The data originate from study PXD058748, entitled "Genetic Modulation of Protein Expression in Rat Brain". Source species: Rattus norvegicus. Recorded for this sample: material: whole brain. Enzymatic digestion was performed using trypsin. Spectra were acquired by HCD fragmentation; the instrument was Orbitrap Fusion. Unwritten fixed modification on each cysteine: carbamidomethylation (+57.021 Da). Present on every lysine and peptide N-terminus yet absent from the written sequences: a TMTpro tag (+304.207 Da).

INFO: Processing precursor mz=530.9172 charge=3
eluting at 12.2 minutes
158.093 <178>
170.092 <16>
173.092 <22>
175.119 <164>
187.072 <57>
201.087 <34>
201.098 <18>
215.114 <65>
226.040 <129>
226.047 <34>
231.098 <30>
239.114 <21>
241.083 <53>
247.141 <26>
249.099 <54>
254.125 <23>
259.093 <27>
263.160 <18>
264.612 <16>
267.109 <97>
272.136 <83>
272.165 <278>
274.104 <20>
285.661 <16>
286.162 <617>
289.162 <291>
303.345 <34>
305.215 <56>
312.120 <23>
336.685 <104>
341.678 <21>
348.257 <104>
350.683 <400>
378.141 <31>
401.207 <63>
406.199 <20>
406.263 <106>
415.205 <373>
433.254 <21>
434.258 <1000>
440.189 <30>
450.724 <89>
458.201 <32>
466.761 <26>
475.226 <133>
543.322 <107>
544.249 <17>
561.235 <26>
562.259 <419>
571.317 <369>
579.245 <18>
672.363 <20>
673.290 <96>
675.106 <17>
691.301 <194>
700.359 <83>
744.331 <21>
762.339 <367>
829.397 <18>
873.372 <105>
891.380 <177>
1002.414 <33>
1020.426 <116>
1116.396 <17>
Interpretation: EHEEAESGEGGR
Confidence: almost certain
Modified residues: only the fixed ones | Elemental formula: C57[13C]7H100N18[15N]2O27 | Theoretical neutral mass: 1589.7242 Da | Bonds covered: 9 of 11 | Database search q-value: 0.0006 | Protein: Solute carrier family 12 member 4 (Slc12a4, Q63632) | Residues: 98-109 | Precursor neutral mass: 1589.730 Da | Order not fixed by the main ion series: G8-E9
Peaks accounted for:
175.12	y1
289.16	y3
475.23	y5
562.26	y6
691.30	y7
762.34	y8
891.38	y9
1020.43	y10
579.25	y11++
434.26	b1
571.32	b2
286.16	b2++
700.36	b3
350.68	b3++
829.40	b4
415.21	b4++
450.72	b5++
158.09	y1-NH3
215.11	y2-NH3
272.14	y3-NH3
458.20	y5-NH3
544.25	y6-H2O
673.29	y7-H2O
744.33	y8-H2O
873.37	y9-H2O
1002.41	y10-H2O
341.68	b3-H2O++
406.20	b4-H2O++
406.26	a1
543.32	a2
672.36	a3
173.09	EA-CO internal
187.07	GE internal
201.09	EA internal
231.10	EE-CO internal
239.11	HE-CO internal
241.08	EE-H2O internal
249.10	HE-H2O internal
259.09	EE internal
267.11	HE internal
274.10	ESG internal
305.22	whole tag